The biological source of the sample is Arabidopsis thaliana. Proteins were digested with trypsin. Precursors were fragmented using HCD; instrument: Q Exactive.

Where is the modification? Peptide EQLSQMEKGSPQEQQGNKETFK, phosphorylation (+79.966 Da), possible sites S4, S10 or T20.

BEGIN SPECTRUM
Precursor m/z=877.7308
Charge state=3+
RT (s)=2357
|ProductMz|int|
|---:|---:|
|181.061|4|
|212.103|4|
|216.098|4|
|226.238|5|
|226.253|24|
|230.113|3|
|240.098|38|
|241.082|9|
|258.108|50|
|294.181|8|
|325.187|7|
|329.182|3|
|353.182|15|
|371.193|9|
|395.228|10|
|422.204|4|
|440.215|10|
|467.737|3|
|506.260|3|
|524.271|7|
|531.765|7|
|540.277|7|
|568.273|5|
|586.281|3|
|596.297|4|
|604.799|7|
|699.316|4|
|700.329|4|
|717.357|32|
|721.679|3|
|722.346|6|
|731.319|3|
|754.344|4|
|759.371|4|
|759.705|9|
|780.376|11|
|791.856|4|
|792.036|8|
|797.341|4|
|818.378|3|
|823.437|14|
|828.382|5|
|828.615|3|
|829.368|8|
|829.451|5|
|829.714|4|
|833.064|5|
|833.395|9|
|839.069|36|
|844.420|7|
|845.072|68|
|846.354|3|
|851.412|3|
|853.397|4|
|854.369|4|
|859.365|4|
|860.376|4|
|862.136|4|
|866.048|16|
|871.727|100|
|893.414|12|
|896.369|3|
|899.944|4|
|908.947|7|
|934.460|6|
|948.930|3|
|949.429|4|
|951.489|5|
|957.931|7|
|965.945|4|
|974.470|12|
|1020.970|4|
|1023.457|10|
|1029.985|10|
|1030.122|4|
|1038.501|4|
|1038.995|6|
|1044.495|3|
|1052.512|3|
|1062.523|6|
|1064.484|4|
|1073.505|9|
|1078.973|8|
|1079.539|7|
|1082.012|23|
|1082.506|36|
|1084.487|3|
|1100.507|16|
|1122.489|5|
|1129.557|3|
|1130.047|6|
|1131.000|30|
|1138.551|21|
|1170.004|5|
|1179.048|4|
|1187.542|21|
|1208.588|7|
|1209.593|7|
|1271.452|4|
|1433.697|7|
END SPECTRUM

Placement on S10 fits y14 2+ at 829.368, y15 2+ at 893.414 and y17 2+ at 1023.457; placement on S4 does not. What is seen for y3 at 395.228, y12 2+ at 717.357 and y7 at 823.437 fits S10 and does not fit T20. The modification lies on S10, hence EQLSQMEKGS[Phospho]PQEQQGNKETFK.

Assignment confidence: 0.99
Ion assignments:
216.098: int. SQ
230.113: a2
240.098: b2-H2O
241.082: b2-NH3
258.108: b2
294.181: y2
329.182: int. QLS
353.182: b3-H2O
371.193: b3
395.228: y3
440.215: b4-H2O
467.737: y8-NH3 2+
506.260: y4-H2O
524.271: y4
531.765: y9-NH3 2+
540.277: y9 2+
568.273: b5-H2O
586.281: b5
604.799: y10 2+
699.316: b6-H2O
717.357: y12 2+
780.376: y14-H3PO4 2+
791.856: b14-H3PO4 2+
823.437: y7
829.368: y14 2+
844.420: y15-H3PO4 2+
845.072: parent-H3PO4 3+
846.354: b7
871.727: parent-H2O 3+
893.414: y15 2+
896.369: b15-NH3 2+
908.947: y16-H3PO4 2+
934.460: y8-NH3
948.930: y16-H2O 2+
949.429: y16-NH3 2+
951.489: y8
957.931: y16 2+
974.470: b8
1023.457: y17 2+
1038.501: y18-H3PO4 2+
1038.995: y18-H3PO4 2+ M+1
1062.523: y9-NH3
1078.973: y18-NH3 2+
1079.539: y9
1082.012: y19-H3PO4 2+
1082.506: y19-H3PO4 2+ M+1
1100.507: b10-H3PO4
1122.489: y19-NH3 2+
1131.000: y19 2+
1138.551: y20-H3PO4 2+
1187.542: y20 2+
1208.588: y10
1209.593: y10 M+1
1433.697: y12